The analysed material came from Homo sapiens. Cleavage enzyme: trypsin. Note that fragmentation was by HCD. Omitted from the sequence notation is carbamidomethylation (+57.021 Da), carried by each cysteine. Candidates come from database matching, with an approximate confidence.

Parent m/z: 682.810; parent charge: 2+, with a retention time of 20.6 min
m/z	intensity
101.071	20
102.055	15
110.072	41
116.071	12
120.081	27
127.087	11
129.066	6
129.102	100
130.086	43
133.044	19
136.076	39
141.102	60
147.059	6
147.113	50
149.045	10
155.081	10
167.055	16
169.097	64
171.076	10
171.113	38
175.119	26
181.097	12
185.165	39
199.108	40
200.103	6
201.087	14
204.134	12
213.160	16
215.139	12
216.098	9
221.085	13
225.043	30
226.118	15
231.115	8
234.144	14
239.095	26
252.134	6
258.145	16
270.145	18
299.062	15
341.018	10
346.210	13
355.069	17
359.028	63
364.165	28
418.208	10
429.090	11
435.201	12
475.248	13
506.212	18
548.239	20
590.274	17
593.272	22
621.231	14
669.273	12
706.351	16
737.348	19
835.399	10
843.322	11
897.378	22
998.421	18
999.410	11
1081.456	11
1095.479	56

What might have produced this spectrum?
APTPTCFDEAQK (prob. 0.99)

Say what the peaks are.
{"immonium Q": 101.071, "immonium E": 102.055, "immonium F": 120.081, "y1-H2O+": 129.102, "y1-NH3+": 130.086, "immonium C(cam)": 133.044, "a2+": 141.102, "y1+": 147.113, "b2+": 169.097, "b3-H2O+": 252.134, "y2-NH3+": 258.145, "b3+": 270.145, "y3+": 346.210, "y4+": 475.248, "y9++": 548.239, "y5+": 590.274, "int PTCFD": 621.231, "y6+": 737.348, "y7+": 897.378, "y8+": 998.421, "y9+": 1095.479}

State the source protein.
Regulator of G-protein signaling 1 (RGS1, Q08116), residues 165 to 176.